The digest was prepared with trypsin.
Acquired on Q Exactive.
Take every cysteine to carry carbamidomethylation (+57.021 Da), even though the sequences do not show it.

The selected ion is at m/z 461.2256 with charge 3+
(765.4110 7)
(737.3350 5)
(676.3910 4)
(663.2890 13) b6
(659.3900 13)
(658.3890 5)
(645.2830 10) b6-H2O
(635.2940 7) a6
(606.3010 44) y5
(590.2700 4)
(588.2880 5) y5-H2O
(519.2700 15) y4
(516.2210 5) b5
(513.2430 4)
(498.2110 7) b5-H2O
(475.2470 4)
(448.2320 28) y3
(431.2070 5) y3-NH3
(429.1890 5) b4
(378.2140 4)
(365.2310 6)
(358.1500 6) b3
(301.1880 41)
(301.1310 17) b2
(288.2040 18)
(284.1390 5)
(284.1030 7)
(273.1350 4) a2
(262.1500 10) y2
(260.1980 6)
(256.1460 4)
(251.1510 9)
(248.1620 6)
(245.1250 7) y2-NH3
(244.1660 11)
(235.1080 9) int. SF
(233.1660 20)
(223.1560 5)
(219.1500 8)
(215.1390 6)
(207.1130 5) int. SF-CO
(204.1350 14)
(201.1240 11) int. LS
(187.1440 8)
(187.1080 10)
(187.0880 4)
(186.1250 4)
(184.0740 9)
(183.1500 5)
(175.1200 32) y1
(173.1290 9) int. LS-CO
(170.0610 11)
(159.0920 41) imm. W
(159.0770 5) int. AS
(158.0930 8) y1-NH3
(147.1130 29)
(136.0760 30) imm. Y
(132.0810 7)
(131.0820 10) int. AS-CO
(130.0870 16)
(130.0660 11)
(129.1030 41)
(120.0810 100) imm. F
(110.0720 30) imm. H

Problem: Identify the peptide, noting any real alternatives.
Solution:
1. YHGASFLSAWSR - 99%

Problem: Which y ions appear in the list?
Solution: y1, y2, y3, y4 and y5.

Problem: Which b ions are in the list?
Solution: b2, b3, b4, b5 and b6.

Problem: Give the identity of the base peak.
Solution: Ion imm. F is the peak at m/z 120.0810: the immonium ion of phenylalanine.